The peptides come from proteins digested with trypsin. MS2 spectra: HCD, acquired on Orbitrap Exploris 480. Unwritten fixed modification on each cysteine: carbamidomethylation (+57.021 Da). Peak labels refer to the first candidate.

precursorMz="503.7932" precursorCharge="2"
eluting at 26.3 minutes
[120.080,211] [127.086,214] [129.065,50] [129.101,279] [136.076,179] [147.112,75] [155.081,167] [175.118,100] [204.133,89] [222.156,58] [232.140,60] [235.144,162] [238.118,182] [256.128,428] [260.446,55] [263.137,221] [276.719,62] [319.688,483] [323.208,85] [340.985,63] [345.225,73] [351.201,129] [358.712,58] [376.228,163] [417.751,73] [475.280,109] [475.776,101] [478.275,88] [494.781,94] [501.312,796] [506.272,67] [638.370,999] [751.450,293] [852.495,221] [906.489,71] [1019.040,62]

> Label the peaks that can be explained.
127.09 = a2; 155.08 = b2; 175.12 = y1; 232.14 = y2; 238.12 = b3-H2O; 256.13 = b3; 319.69 = y6^2; 345.23 = y3; 351.20 = b4-H2O; 376.23 = y7^2; 417.75 = y8-H2O^2; 475.28 = y9^2; 478.28 = a5; 494.78 = precursor-H2O^2; 501.31 = y5; 506.27 = b5; 638.37 = y6; 751.45 = y7; 852.50 = y8

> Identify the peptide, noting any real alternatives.
GPTLHGVIGR
Conf.: confident, 99%

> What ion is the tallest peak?
For m/z 638.370, the assignment is y6: the last 6 residues (HGVIGR), charge 1+.